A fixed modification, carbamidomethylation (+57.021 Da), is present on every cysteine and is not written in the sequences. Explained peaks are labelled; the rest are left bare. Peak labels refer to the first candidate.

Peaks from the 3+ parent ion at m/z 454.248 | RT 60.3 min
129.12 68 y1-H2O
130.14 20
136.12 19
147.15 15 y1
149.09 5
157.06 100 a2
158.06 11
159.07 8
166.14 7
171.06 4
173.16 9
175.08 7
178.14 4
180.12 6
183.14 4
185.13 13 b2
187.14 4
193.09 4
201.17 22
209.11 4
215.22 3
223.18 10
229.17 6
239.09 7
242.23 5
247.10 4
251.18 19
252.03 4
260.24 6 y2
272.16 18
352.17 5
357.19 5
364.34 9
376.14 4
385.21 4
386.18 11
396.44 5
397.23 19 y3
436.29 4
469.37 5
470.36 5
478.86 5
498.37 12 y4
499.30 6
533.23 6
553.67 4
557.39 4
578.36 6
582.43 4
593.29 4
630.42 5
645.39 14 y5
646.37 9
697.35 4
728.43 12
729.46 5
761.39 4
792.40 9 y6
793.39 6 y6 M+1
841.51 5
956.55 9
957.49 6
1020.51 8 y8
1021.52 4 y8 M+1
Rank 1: AIGVDLM[Oxidation]FTHIK (99%)
Calculated monoisotopic mass: 1359.7221 Da
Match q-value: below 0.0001
Residues the ladder does not order: A1-I2, G3-V4, D5-L6

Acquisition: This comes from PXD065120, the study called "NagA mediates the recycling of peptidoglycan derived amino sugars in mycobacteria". This one is from Mycolicibacterium smegmatis. Experimental condition: material: whole cells; medium: Middlebrook 7H9; time: mid-exponential phase (OD600 0.8); genotype: wild type. Digestion was done with trypsin. Source instrument: Orbitrap Fusion. Fragment m/z values are accurate only to about 0.5.